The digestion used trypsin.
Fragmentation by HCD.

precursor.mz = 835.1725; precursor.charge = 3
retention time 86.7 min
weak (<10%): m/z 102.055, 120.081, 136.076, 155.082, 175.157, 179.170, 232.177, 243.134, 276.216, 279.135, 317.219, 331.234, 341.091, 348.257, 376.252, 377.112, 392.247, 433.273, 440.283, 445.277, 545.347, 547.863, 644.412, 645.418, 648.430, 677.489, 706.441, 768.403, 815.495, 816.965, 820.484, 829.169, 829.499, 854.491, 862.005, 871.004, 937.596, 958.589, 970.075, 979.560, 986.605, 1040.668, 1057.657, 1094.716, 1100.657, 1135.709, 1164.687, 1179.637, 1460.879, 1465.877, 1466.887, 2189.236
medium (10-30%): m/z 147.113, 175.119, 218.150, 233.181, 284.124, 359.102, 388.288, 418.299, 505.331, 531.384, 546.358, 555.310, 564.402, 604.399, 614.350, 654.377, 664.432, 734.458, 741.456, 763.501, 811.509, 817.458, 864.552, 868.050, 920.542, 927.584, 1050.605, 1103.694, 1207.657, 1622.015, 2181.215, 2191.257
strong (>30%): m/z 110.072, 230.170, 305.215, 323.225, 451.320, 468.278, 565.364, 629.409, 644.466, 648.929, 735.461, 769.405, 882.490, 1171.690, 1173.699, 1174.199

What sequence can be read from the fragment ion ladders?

The 3+ precursor at m/z 835.1725 corresponds to a neutral mass of 2502.496 Da.

For the y series, read from the C-terminus and start from water plus a proton (19.018):
y1 451.320: +432.302 = K(+304.21)
y2 565.364: +114.044 = N
y3 664.432: +99.068 = V
y4 763.501: +99.069 = V
y5 864.552: +101.051 = T
y 1622.015: +757.463 = a gap, left open
Gap from the last y ion to MH+: 881.49 = a gap, left open

b ions, from the N-terminus, starting at a proton (1.007):
b1 468.278: +467.271 = Y with the terminal +304.21
b2 555.310: +87.032 = S
b3 654.377: +99.067 = V
b4 769.405: +115.028 = D
b5 882.490: +113.085 = L/I
b 1207.657: +325.167 = a gap, left open

b 1207.657 plus y 864.552 differs from the neutral mass plus two protons by 432.30 = K(+304.21)

Sequence with mass gaps: [TMTpro]-YSVDL{325.167}K[TMTpro]TVVNK[TMTpro]. Each L may be isoleucine.

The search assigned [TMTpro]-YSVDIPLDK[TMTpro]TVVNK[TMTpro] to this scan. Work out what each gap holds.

PLD accounts for the 325.167 gap (calc. 325.164).
Its calculated mass is 2502.488 Da, and the precursor gives 2502.496.

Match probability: 0.99
Annotated peaks:
- 451.32: y1
- 565.36: y2
- 664.43: y3
- 763.50: y4
- 864.55: y5
- 648.93: y6^2
- 706.44: y7^2
- 1622.02: y9
- 811.51: y9^2
- 868.05: y10^2
- 468.28: b1
- 555.31: b2
- 654.38: b3
- 769.41: b4
- 882.49: b5
- 1207.66: b8
- 820.48: b9^2
- 871.00: b10^2
- 920.54: b11^2
- 970.08: b12^2
- 862.01: b10-18^2
- 440.28: a1
- 854.49: a5
- 829.17: precursor-18^3
- 829.50: precursor-17^3
- 958.59: internal PLDK[TMTpro]TV
- 136.08: imm(Y)
- 305.22: whole tag